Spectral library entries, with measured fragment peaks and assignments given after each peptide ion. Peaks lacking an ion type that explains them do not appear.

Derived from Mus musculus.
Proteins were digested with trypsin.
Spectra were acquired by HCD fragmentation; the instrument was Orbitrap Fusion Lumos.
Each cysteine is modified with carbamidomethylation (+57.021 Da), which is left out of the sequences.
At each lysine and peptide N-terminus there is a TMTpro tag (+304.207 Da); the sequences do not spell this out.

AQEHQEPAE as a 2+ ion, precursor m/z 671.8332
110.072	39	imm(H)
141.102	11	internal-PA-CO
169.098	49	internal-PA
219.098	27	y2
266.125	16	internal-HQ
316.151	63	y3
376.252	19	b1
385.710	91	b4++
395.166	15	internal-QEH
449.739	100	b5++
504.312	25	b2
505.255	13	b6-H2O++
505.747	10	b6-NH3++
514.260	89	b6++
562.787	18	b7++
605.357	11	a3
633.354	86	b3
663.318	17	precursor-NH3++
742.414	19	a4
770.413	71	b4
898.470	33	b5
1027.510	40	b6
Probability correct: 99%